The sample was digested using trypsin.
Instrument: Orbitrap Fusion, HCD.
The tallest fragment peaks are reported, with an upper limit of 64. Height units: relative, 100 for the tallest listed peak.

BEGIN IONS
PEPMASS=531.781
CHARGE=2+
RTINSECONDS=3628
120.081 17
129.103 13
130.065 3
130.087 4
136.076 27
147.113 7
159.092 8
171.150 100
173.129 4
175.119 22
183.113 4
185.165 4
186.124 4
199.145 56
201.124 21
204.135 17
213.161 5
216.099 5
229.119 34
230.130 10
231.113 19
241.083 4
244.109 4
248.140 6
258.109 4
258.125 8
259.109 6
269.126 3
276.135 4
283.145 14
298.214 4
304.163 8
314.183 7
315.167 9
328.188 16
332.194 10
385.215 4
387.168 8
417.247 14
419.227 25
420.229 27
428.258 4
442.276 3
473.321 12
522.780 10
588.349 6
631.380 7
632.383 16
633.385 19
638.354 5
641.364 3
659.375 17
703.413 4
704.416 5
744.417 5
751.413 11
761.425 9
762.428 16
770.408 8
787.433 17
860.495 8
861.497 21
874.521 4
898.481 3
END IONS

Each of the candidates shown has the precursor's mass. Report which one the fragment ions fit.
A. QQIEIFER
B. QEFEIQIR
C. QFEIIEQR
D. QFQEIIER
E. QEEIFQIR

Answer: D
In terms of matched b and y ions, the counts are 2 for A, 2 for B, 3 for C, 6 for D and 2 for E.

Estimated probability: 0.99
Labelled peaks:
175.119  y1
304.163  y2
417.247  y3
659.375  y5
787.433  y6
276.135  b2
641.364  y5-H2O
770.408  y6-NH3
385.215  y6-H2O^2+
258.125  b2-H2O
259.109  b2-NH3
387.168  b3-NH3
248.140  a2
522.780  prec-H2O^2+
120.081  immonium F